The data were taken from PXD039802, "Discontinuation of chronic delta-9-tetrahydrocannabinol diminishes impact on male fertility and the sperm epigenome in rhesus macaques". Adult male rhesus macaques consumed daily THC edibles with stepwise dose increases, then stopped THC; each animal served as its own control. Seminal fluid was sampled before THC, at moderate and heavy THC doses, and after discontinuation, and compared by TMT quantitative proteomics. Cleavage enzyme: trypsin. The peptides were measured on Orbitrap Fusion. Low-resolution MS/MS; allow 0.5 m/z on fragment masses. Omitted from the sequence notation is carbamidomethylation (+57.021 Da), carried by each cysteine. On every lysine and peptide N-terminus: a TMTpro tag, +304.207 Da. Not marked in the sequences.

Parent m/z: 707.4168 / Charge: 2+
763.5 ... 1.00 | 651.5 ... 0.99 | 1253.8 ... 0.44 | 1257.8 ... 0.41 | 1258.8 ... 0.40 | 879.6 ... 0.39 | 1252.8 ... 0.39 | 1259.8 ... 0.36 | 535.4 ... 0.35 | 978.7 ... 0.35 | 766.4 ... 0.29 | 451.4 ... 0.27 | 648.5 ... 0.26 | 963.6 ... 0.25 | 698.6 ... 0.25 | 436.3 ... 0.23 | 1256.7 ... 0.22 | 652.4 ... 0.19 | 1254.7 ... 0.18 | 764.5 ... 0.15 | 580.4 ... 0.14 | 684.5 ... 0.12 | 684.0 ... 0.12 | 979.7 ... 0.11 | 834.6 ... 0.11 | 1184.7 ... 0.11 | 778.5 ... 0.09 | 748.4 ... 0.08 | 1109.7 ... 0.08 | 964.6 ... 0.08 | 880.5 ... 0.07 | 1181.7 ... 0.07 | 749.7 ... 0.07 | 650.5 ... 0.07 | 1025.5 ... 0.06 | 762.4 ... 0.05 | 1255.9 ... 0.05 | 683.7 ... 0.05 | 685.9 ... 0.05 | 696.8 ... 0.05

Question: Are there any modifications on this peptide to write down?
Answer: No modification to report.

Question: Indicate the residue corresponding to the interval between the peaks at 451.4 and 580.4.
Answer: The gap equals 129.0 and corresponds to glutamate (E), which has a residue mass of 129.0.

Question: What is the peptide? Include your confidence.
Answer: MVLDAEK, probability 99%

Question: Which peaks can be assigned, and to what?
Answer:
y1+ +K: 451.4
y2+ +E: 580.4
y3+ +A: 651.5
y4+ +D: 766.4
y5+ +L: 879.6
y6+ +V: 978.7
b1+ +M: 436.3
b2+ +V: 535.4
b3+ +L: 648.5
b4+ +D: 763.5
b5+ +A: 834.6
b6+ +E: 963.6
y4-H2O+: 748.4
prec-H2O++: 698.6
y3+ 13C: 652.4
b4+ 13C: 764.5
y5+ 13C: 880.5
b6+ 13C: 964.6
y6+ 13C: 979.7